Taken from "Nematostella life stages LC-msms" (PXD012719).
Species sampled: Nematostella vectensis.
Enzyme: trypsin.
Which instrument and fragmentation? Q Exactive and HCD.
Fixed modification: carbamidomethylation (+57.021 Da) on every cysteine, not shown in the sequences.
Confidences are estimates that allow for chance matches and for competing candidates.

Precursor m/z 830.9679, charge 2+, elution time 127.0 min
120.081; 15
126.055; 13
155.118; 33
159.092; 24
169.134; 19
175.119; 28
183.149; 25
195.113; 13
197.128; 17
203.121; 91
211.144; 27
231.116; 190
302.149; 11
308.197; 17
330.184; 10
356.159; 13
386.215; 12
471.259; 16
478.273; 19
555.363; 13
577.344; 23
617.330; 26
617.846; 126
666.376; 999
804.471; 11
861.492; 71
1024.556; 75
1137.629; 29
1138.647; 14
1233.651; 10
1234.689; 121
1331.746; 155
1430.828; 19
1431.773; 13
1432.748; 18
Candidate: VMVPPLYGNIVGFVR
Probability correct: 99%
Modifications: none; Chemical formula: C79H125N19O18S; Precursor error: +2.5 ppm; Intensity explained: 89%; Backbone bonds with an ion: 9 of 14; Species: Nematostella vectensis; Observed mass: 1659.921 Da
Assignments: 120.081 [imm F], 169.134 [internal-VP-CO], 175.119 [y1], 183.149 [internal-PL-CO], 195.113 [internal-PP], 197.128 [internal-VP], 203.121 [a2], 211.144 [internal-PL], 231.116 [b2], 308.197 [internal-PPL], 330.184 [b3], 471.259 [internal-PPLY], 478.273 [y4], 577.344 [y5], 617.846 [y11^2], 666.376 [y12^2], 804.471 [y7], 861.492 [y8], 1024.556 [y9], 1234.689 [y11], 1331.746 [y12]